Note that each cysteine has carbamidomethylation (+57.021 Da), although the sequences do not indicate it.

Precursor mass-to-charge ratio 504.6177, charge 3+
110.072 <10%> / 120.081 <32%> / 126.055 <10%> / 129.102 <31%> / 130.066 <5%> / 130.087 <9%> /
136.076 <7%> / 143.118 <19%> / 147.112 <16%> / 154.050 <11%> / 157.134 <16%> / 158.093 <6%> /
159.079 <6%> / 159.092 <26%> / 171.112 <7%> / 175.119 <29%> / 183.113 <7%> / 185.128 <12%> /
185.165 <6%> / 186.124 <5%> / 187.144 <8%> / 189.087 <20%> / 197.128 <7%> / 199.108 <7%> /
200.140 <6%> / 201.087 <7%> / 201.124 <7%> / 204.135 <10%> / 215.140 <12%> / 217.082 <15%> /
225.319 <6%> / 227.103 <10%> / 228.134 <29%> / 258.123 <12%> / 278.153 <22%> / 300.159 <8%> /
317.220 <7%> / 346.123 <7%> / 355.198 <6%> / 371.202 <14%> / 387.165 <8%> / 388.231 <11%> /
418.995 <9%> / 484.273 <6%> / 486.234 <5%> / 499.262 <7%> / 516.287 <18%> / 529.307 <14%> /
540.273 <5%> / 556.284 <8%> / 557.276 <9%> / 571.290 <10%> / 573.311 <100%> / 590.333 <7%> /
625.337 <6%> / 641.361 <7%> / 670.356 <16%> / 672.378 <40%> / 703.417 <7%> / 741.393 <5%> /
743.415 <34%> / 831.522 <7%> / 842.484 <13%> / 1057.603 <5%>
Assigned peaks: 175.119 y1+ +R | 388.231 y3+ +NV | 516.287 y4+ +Q | 573.311 y5+ +G | 672.378 y6+ +V | 743.415 y7+ +A | 842.484 y8+ +V | 185.128 b2+ +LA | 571.290 b5+ +WAE | 670.356 b6+ +V | 158.093 y1-NH3+ | 499.262 y4-NH3+ | 556.284 y5-NH3+ | 157.134 a2+ | 143.118 internal VA-CO | 171.112 internal VA | 201.087 internal AE | 228.134 internal AVG | 258.123 internal AW | 387.165 internal WAE | 486.234 internal WAEV | 159.092 immonium W
Match: LAWAEVVAVGQNVR (almost certain, 99%)
Molecular formula: C68H110N20O19
Precursor error: +3.7 ppm
Explained intensity: 51%
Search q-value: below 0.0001
Neutral mass: 1510.831 Da
Order not fixed by the main ion series: L1-A2, W3-E5, N12-V13

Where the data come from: Species: Streptomyces peucetius subsp. caesius. Cleaved with trypsin. Spectra from Q Exactive HF, fragmentation method HCD.